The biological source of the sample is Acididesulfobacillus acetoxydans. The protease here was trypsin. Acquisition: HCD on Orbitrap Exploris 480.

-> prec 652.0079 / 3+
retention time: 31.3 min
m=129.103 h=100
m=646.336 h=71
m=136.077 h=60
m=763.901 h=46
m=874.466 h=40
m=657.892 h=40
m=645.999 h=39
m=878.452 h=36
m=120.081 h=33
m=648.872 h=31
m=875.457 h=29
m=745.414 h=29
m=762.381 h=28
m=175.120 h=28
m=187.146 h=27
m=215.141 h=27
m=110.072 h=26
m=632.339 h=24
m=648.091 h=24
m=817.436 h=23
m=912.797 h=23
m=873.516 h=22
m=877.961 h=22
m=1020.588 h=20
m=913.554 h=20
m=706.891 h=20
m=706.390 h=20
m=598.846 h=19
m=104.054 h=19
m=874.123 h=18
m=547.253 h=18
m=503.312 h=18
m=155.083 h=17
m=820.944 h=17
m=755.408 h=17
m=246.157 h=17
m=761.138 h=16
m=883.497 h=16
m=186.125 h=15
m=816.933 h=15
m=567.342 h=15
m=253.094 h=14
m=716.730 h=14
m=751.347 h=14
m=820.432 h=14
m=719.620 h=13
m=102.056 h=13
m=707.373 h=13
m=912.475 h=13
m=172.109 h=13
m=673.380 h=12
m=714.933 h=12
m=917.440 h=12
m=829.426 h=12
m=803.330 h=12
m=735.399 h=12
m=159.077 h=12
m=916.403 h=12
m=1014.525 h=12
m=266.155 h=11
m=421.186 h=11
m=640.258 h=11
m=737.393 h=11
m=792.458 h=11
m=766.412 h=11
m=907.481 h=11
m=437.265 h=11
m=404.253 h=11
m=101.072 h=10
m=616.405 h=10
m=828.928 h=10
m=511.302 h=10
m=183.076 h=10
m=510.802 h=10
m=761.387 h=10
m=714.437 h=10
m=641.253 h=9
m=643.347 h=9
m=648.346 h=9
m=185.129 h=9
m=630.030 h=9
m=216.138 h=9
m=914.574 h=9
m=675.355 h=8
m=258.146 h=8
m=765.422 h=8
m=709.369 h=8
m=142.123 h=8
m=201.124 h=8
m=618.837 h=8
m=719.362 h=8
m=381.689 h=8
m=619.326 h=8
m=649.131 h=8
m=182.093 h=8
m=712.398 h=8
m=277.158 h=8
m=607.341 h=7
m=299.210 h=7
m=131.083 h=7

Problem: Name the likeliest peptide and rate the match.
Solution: QADLDDYLFKLEEAKR
ID confidence: secure, 99%

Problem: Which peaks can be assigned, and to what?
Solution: 175.120 [y1], 632.339 [y5], 745.414 [y6], 873.516 [y7], 437.265 [y7++], 1020.588 [y8], 510.802 [y8++], 567.342 [y9++], 648.872 [y10++], 706.390 [y11++], 763.901 [y12++], 820.432 [y13++], 877.961 [y14++], 182.093 [b2-H2O], 183.076 [b2-NH3], 640.258 [b6-H2O], 641.253 [b6-NH3], 803.330 [b7-H2O], 916.403 [b8-H2O], 101.072 [a1], 172.109 [a2], 645.999 [precursor-H2O+++], 646.336 [precursor-NH3+++], 102.056 [Imm-E], 120.081 [Imm-F], 136.077 [Imm-Y], 511.302 [y8++ M+1], 706.891 [y11++ M+1]

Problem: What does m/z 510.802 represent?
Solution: What appears at m/z 510.802 is y8++, namely the last 8 residues (FKLEEAKR), charge 2+.

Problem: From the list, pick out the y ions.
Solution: y1, y5, y6, y7, y8, y9, y10, y11, y12, y13 and y14.

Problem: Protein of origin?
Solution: Threonine--tRNA ligase (thrS, A0A8S0Y1T8), residues 225 to 240.